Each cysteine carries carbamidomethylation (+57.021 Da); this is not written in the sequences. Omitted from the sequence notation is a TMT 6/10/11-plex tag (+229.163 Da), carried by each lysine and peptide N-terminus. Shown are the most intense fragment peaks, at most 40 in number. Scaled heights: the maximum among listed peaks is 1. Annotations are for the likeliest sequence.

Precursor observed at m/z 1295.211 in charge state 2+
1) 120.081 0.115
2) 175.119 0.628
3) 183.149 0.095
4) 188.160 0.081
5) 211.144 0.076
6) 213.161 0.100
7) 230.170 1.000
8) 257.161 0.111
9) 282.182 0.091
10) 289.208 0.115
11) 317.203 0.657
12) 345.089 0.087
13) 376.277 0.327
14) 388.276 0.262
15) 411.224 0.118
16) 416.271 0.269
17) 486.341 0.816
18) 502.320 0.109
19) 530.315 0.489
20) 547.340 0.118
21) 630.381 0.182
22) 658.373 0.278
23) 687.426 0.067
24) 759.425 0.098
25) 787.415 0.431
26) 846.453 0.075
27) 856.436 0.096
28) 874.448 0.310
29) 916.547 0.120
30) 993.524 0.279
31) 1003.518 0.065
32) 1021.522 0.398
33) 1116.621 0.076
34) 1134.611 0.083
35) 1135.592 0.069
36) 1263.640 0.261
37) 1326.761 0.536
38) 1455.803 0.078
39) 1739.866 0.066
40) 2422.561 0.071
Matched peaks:
175.119	y1
486.341	y4
916.547	y8
1116.621	y10
1326.761	y12
1455.803	y13
317.203	b1
416.271	b2
530.315	b3
658.373	b4
787.415	b5
874.448	b6
1021.522	b7
1134.611	b8
1263.640	b9
257.161	y2-NH3
856.436	b6-H2O
1003.518	b7-H2O
289.208	a1
388.276	a2
502.320	a3
630.381	a4
759.425	a5
846.453	a6
993.524	a7
183.149	internal PL-CO
211.144	internal PL
213.161	internal VL
282.182	internal PLA
411.224	internal EPLA
120.081	F immonium
230.170	whole tag
Peptide candidates:
1. SVNQESFIEPLAETITDVLVR, probability 0.99
PTMs: only the fixed ones | Formula: C112[13C]4H190N27[15N]O38 | Theoretical neutral mass: 2588.3900 Da | Share of listed intensity explained: 90% | Protein: Induced myeloid leukemia cell differentiation protein Mcl-1 homolog (Mcl1, P97287) | Residues: 261-281 | Organism: Mus musculus | Measured neutral mass: 2588.407 Da | Order taken from the database: P10-L11, A12-E13, T14-D17, V18-V20

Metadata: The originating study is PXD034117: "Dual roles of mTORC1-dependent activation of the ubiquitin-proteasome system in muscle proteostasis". The biological source of the sample is Mus musculus. Conditions of this sample: material: skeletal muscle. Enzymatic digestion was performed using trypsin. Mass spectrometer: Q Exactive HF.